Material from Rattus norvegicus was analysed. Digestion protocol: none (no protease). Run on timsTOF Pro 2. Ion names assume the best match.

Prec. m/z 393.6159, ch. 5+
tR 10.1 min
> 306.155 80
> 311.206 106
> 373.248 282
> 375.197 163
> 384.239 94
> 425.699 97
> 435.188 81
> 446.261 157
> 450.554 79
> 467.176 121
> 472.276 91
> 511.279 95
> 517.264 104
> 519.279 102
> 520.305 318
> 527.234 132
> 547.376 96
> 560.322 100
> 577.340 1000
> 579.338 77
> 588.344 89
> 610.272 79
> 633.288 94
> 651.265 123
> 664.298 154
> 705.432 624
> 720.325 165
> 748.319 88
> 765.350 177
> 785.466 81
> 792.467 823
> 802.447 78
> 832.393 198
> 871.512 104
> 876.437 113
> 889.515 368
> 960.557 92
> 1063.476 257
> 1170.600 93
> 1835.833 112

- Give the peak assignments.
  306.155: internal PAH | 373.248: y3 | 435.188: internal PAHE | 517.264: internal PSKGF | 560.322: y5-NH3 | 577.340: y5 | 579.338: y11-H2O(2+) | 588.344: y11(2+) | 651.265: internal PAHEES | 705.432: y6 | 792.467: y7 | 871.512: y8-H2O | 889.515: y8 | 960.557: y9

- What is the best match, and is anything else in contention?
  KPPAHEESKAPSKGFVVR, secure, 99%

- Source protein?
  Vigilin (Hdlbp, Q9Z1A6), residues 1212 to 1229.

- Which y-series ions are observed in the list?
  y3, y5, y6, y7, y8, y9 and y11.

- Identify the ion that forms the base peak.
  You are looking at y5 at m/z 577.340, which corresponds to the last 5 residues (GFVVR), charge 1+.

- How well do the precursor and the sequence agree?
  The m/z should be 393.6201 in theory, so the error is -10.6 ppm.